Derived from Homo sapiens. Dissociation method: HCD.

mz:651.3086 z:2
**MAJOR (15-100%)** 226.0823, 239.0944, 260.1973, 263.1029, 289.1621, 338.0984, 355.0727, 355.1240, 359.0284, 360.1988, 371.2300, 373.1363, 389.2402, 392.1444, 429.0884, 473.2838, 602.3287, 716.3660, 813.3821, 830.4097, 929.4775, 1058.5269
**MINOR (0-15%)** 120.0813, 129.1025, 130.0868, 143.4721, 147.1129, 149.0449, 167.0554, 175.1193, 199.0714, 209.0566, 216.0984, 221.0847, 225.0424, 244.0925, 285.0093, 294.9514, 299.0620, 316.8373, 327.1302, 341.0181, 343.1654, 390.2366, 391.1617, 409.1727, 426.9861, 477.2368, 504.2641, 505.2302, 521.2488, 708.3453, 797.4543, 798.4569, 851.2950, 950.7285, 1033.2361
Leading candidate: ENEVNNELANR, secure, 99%
Mods: none; Molecular formula: C51H84N18O22; Share of listed intensity explained: 41%; Source protein: CYFIP-related Rac1 interactor B (CYRIB, Q9NUQ9); Protein positions: 176-186; Organism: Homo sapiens; Neutral mass: 1300.603 Da; Order not fixed by the main ion series: E1-N2
Interpreted peaks:
m/z 175.12: y1
m/z 216.10: a2
m/z 226.08: b2-H2O
m/z 244.09: b2
m/z 289.16: y2
m/z 355.12: b3-H2O
m/z 360.20: y3
m/z 373.14: b3
m/z 473.28: y4
m/z 521.25: y9-NH3++
m/z 602.33: y5
m/z 716.37: y6
m/z 813.38: y7-NH3
m/z 830.41: y7
m/z 929.48: y8
m/z 1058.53: y9